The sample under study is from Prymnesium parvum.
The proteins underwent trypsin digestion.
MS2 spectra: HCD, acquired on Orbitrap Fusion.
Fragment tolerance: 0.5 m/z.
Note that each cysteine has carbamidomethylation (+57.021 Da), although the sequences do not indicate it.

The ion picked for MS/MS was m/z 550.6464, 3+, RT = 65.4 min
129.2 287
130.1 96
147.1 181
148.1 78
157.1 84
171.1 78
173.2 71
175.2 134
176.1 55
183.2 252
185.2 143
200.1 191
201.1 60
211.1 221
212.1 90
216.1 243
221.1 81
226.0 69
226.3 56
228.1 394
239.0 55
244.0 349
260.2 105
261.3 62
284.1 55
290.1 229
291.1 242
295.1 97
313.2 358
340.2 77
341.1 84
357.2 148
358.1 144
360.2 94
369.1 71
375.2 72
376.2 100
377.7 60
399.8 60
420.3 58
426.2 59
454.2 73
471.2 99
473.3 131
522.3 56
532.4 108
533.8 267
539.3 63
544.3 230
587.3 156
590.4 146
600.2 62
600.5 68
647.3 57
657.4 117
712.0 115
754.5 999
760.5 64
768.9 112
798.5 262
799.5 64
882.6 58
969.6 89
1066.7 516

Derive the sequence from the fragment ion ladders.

The precursor has m/z 550.6464 and charge 3+, which gives a neutral mass of 1648.917 Da.

The y ladder begins at 19.018 (water plus a proton) and is read from the C-terminus:
y1 175.2: +156.2 = R
y3 360.2: +185.0 = a gap that may be A + N, or G + K/Q (this step gives no order)
y4 473.3: +113.1 = L/I
y5 544.3: +71.0 = A
y6 657.4: +113.1 = L/I
y7 754.5: +97.1 = P
y8 882.6: +128.1 = K/Q
y9 969.6: +87.0 = S
y10 1066.7: +97.1 = P
Beyond the last y ion, up to the whole peptide (MH+): 583.2 = a stretch that the mass alone does not identify

b ladder as read from the N-terminus, with a proton (1.007) as the base:
b2 228.1: +227.1 = a gap that may be A + R, or K/Q + V, or L/I + N (this step gives no order)
b3 357.2: +129.1 = E
b4 471.2: +114.0 = N

b 471.2 plus y 1066.7 differs from the neutral mass plus two protons by 113.0 = L/I

The steps fix <227.1>ENLPS(K/Q)PLAL<185.0>R, where a mass stands for residues that they leave open. Each L may be isoleucine.

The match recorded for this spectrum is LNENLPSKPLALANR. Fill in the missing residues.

227.1 = LN (calculated 227.127)
185.0 = AN (calculated 185.080)
The peptide's calculated mass is 1648.926 Da.

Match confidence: 99%
Fragment ions: y1 (175.2), y3 (360.2), y4 (473.3), y5 (544.3), y6 (657.4), y7 (754.5), y7++ (377.7), y8 (882.6), y8+++ (295.1), y9 (969.6), y10 (1066.7), y10++ (533.8), y11++ (590.4), y12++ (647.3), y13++ (712.0), y14++ (768.9), b2 (228.1), b3 (357.2), b4 (471.2), b6++ (341.1), y1-H2O (157.1), b2-NH3 (211.1), b3-NH3 (340.2), b4-NH3 (454.2), a2 (200.1)